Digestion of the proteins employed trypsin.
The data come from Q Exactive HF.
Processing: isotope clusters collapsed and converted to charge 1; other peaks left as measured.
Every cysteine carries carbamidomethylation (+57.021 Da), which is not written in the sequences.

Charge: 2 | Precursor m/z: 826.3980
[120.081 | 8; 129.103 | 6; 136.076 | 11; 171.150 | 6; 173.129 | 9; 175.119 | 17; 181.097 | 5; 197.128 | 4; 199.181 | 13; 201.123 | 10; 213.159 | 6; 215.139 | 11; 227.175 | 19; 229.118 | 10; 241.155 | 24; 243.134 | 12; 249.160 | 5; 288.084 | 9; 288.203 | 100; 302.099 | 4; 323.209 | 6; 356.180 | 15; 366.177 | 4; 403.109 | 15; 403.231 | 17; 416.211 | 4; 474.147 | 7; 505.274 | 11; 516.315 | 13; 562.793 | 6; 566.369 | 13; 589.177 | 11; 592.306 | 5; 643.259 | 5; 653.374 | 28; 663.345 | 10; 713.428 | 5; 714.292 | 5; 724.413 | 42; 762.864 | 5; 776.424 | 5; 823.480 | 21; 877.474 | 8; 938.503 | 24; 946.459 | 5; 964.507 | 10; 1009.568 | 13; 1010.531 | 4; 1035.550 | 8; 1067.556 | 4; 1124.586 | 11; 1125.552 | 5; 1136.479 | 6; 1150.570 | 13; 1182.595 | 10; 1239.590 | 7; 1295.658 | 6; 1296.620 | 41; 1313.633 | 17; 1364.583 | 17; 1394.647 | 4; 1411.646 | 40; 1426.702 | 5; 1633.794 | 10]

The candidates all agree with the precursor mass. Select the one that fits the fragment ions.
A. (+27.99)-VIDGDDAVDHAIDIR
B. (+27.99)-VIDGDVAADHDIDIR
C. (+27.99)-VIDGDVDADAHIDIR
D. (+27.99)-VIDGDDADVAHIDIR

Pick D, (+27.99)-VIDGDDADVAHIDIR.

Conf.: 0.85
Peak assignments: y1 = 175.119 | y2 = 288.203 | y3 = 403.231 | y4 = 516.315 | y5 = 653.374 | y6 = 724.413 | y7 = 823.480 | y8 = 938.503 | y9²⁺ = 505.274 | y10 = 1124.586 | y10²⁺ = 562.793 | y11 = 1239.590 | y12 = 1296.620 | y13 = 1411.646 | y14²⁺ = 762.864 | b2 = 241.155 | b3 = 356.180 | b6 = 643.259 | b7 = 714.292 | b11 = 1136.479 | b13 = 1364.583 | a2 = 213.159 | ID-CO internal = 201.123 | ID internal = 229.118 | DGD internal = 288.084 | DDA internal = 302.099 | HID internal = 366.177 | DGDD internal = 403.109